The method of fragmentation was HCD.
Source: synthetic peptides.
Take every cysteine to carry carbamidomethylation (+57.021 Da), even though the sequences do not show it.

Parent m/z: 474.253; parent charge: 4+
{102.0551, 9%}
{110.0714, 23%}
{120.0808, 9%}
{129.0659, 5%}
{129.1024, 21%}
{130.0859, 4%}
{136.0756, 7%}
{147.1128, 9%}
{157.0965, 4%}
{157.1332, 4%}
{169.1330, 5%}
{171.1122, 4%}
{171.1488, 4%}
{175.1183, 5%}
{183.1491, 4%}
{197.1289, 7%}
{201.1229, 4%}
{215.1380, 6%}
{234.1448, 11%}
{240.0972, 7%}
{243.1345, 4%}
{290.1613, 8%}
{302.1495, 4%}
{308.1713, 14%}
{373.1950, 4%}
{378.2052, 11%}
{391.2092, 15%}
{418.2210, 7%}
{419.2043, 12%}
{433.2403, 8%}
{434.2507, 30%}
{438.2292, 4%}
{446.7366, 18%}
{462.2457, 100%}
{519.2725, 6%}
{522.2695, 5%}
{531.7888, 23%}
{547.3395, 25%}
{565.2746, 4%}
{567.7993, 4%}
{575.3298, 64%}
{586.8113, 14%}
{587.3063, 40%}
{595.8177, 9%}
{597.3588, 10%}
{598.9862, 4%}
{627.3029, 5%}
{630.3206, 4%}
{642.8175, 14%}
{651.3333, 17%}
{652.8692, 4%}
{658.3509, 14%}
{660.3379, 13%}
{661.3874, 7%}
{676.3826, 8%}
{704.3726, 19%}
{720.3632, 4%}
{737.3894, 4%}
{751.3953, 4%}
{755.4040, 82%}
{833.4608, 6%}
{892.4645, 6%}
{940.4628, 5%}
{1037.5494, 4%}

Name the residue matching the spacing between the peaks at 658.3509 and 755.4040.
The separation is 97.0531, consistent with proline (P) at residue mass 97.0528.

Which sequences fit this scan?
* RFSALEQGIHPPQAQSK (high)

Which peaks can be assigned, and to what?
102.06 Imm-E
110.07 Imm-H
120.08 Imm-F
129.10 y1-H2O
130.09 y1-NH3
147.11 y1
171.11 internal-GI
215.14 internal-LE-CO
234.14 y2
243.13 internal-LE
308.17 internal-GIH
373.20 b3-H2O
378.21 y7++
391.21 b3
433.24 y4
434.25 a4
446.74 y8++
462.25 b4
522.27 internal-PPQAQ
531.79 y10++
575.33 b5
586.81 y11-H2O++
587.31 y11-NH3++
595.82 y11++
651.33 y12-H2O++
658.35 y6
660.34 y12++
676.38 a6
704.37 b6
737.39 y7-H2O
755.40 y7
892.46 y8

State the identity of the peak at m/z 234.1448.
The peak at m/z 234.1448 is y2: the last 2 residues (SK), charge 1+.

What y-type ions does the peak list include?
y1, y2, y4, y6, y7, y8, y10, y11 and y12.